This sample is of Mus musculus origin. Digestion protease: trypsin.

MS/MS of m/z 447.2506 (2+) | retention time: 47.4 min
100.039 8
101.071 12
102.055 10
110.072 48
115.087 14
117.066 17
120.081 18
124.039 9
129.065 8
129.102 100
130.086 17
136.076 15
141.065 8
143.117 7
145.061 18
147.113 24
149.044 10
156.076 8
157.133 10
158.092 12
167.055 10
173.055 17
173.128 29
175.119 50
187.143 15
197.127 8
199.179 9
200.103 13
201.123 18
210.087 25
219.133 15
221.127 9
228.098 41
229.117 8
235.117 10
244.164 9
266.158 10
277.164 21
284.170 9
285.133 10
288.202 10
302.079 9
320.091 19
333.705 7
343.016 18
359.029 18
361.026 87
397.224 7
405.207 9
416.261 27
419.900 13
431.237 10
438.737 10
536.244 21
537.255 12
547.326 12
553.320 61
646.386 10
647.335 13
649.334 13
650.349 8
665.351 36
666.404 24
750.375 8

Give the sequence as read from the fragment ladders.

Precursor m/z 447.2506 at 2+ works out to 892.487 Da neutral mass.

The y series is read from the C-terminus and starts from water plus a proton (19.018):
y1 175.119: +156.101 = R
y2 288.202: +113.083 = L/I
y3 416.261: +128.059 = Q
y4 553.320: +137.059 = H
y5 666.404: +113.084 = L/I
Delta mass, final y ion to intact peptide (MH+): 227.09 = a gap, left open

Beginning at a proton (1.007), read the b ions from the N-terminus:
b1 100.039: +99.032 = A with the terminal +27.99
b2 228.098: +128.059 = Q

The matched sequence, [Formyl]-AQLHQLR, has a theoretical mass of 892.488 Da. Caveat: nothing in these steps tells L from I.

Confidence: very likely
Peak labels: y_4 at 553.32, y_1 at 175.12, imm. H at 110.07, b_2 at 228.10, y_3 at 416.26, b_2-H2O at 210.09, y_5 at 666.40, y_4++ at 277.16, a_2 at 200.10, y_1-NH3 at 158.09, imm. Q at 101.07, y_2 at 288.20, precursor-NH3++ at 438.74, b_1 at 100.04, y_5++ at 333.71